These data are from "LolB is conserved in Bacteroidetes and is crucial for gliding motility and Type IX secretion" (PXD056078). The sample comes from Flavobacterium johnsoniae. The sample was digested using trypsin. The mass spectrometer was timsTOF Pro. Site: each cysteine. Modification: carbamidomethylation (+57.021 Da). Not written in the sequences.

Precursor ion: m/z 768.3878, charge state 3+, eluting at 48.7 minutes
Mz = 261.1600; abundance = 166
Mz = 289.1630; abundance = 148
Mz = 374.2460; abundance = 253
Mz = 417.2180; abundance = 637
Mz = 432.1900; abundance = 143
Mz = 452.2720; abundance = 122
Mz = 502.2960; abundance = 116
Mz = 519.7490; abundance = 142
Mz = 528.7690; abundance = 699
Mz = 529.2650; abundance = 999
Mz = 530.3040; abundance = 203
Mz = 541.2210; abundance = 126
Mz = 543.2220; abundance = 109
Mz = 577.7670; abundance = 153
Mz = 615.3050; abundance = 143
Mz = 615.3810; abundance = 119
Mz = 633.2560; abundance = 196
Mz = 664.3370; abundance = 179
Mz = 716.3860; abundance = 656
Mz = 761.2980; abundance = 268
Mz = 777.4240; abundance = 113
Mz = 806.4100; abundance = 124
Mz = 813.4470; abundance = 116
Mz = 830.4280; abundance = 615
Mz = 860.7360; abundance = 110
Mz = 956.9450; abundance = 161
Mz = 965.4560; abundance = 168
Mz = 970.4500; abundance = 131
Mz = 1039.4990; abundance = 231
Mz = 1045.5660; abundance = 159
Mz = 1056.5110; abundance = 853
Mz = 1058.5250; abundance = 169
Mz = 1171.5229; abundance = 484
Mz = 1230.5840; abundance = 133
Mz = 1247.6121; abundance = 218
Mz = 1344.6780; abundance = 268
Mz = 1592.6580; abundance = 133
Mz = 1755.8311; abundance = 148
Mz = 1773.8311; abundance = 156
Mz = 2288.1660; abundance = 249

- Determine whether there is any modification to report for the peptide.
  No modification to report.

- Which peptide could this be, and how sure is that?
  * FLILQNTTNSDPENWLQNR, very strong

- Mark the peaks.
  y2 289.1630, y3 417.2180, y4 530.3040, y5 716.3860, y6 830.4280, y8 1056.5110, y8^2 528.7690, y16^2 965.4560, b2 261.1600, b3 374.2460, b5 615.3810, b9 1045.5660, b11 1247.6121, b12 1344.6780, b15 1773.8311, y8-NH3 1039.4990, y8-H2O^2 519.7490, y9-NH3^2 577.7670, y16-NH3^2 956.9450, b7-NH3 813.4470, b11-NH3 1230.5840, b15-H2O 1755.8311

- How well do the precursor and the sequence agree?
  Error in ppm: +3.2 (calculated m/z 768.3853).

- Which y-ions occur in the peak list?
  y2, y3, y4, y5, y6, y8 and y16.

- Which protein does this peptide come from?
  Septal ring factor EnvC, activator of murein hydrolases AmiA and AmiB (SAMN05444388_101879, A0A1M5HIX9), residues 399 to 417.